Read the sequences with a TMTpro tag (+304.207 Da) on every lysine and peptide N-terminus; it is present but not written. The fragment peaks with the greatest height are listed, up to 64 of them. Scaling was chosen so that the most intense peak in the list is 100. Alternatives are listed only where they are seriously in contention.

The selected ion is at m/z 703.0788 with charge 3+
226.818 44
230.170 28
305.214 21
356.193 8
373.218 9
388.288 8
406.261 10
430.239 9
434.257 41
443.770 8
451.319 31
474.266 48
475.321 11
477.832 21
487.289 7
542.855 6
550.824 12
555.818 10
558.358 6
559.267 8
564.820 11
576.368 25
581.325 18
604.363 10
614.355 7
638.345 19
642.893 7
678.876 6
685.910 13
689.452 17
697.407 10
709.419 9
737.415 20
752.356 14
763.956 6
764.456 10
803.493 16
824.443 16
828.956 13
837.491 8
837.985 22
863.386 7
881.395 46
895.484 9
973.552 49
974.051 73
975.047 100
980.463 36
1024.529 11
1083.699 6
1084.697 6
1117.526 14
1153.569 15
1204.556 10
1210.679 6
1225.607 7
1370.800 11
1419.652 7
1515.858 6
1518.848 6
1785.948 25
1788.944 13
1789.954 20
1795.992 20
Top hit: EFGVSAEEAKK
Confidence in the match: very strong
Chemical formula: C76[13C]21H158N16[15N]6O28
Calculated mass: 2106.2143 Da
Intensity explained: 29%
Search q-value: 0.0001
Measured neutral mass: 2106.215 Da
Residues the ladder does not order: A9-K10
Assignments: 305.214 tag ion; 406.261 a1; 434.257 b1; 451.319 y1; 477.832 y3(2+); 581.325 b2; 638.345 b3; 685.910 y7(2+); 697.407 precursor-17(3+); 709.419 a4; 737.415 b4; 763.956 y9(2+); 764.456 y9(2+)+i; 824.443 b5; 828.956 b10(2+); 837.491 y10(2+); 895.484 b6; 1024.529 b7; 1083.699 y4; 1084.697 y4+i; 1153.569 b8; 1370.800 y7
Further peaks fit a co-eluting peptide: GITINTSHVEYDTPTR [z=3] - 373.218 y3; 474.266 y4; 475.321 b2; 576.368 b3; 689.452 b4; 752.356 y6; 803.493 b5; 881.395 y7; 980.463 y8; 1117.526 y9; 1204.556 y10; 1419.652 y12

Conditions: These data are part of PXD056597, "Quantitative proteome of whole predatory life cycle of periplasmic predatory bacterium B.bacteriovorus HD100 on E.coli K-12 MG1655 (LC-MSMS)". The specimen is from Bdellovibrio bacteriovorus HD100. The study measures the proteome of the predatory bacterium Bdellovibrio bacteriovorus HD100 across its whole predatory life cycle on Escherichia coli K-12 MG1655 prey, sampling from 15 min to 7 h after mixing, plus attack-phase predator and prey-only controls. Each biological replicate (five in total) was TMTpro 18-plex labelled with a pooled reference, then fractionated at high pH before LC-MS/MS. Enzymatic digestion was performed using trypsin. Run on Orbitrap Fusion Lumos.